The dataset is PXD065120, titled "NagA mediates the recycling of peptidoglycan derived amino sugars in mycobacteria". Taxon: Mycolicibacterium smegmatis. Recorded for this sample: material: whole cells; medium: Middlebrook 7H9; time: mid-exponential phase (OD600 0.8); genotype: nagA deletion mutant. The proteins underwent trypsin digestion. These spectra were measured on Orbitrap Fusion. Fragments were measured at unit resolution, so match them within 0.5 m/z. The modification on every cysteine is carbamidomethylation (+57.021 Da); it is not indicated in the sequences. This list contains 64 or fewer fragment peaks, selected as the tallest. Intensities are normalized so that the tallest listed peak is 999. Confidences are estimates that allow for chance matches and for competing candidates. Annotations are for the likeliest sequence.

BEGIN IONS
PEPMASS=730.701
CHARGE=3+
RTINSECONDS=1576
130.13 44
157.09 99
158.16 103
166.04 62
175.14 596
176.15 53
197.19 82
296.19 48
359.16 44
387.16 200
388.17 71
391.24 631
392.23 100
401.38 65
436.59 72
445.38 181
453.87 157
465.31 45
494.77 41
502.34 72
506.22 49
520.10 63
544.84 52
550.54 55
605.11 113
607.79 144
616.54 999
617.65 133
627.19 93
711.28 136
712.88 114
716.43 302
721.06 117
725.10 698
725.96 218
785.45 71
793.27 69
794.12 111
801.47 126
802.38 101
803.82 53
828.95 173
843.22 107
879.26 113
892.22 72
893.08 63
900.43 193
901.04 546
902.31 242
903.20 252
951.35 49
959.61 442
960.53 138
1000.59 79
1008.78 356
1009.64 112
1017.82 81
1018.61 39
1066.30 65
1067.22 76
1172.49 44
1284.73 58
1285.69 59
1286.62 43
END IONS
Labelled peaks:
mz,ion
175.14,y1
391.24,y3
506.22,y4
605.11,y5
801.47,y7
401.38,y7++
959.61,y9
1284.73,y12
721.06,y13++
785.45,y14++
1017.82,y18++
387.16,b3
453.87,b7++
502.34,b8++
616.54,b10++
843.22,b15++
900.43,b16++
951.35,b17++
1008.78,b18++
157.09,y1-H2O
158.16,y1-NH3
359.16,a3
607.79,b10-NH3++ or b10-H2O++
902.31,y8 or y16++
725.10,precursor-H2O+++
388.17,b3 13C
392.23,y3 13C
960.53,y9 13C
Sequence: RTEPHERPLDGTPVVDTDR (99%)
Mods: none
Chemical formula: C91H148N30O33
Monoisotopic mass: 2189.0825 Da
Matched intensity: 61%
From protein: Octanoyltransferase (lipB, A0R074)
Species: Mycolicibacterium smegmatis
Observed mass: 2189.081 Da
Residues whose order the peaks leave open: T2-E3, P4-H5, L9-D10, G11-T12, P13-V14